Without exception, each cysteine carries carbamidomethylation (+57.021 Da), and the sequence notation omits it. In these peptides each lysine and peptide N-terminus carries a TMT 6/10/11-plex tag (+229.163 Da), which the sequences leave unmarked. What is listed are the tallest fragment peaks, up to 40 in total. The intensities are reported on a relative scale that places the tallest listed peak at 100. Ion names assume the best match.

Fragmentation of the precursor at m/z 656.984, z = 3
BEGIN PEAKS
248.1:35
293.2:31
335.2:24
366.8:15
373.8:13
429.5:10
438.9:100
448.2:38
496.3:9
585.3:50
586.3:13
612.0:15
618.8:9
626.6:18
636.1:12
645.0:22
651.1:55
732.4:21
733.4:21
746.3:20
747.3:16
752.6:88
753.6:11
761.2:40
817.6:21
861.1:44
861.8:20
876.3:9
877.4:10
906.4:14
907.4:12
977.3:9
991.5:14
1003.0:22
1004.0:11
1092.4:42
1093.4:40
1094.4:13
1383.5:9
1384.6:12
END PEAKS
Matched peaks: 877.4 [y5], 906.4 [b6], 1092.4 [b8], 733.4 [b11++], 645.0 [y9-H2O++], 651.1 [parent-H2O+++]
ID: GSCERSGEDEEQK, probability 40%
Precursor neutral mass: 1967.930 Da

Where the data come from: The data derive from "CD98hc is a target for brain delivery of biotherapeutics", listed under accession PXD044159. The specimen is from Homo sapiens. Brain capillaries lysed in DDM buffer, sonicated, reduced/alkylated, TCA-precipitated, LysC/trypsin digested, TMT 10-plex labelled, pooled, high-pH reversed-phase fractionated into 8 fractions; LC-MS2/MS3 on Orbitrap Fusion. The proteins underwent trypsin digestion. For these measurements the instrument was Orbitrap Fusion and fragmentation was done by CID. Low-resolution MS/MS; allow 0.5 m/z on fragment masses.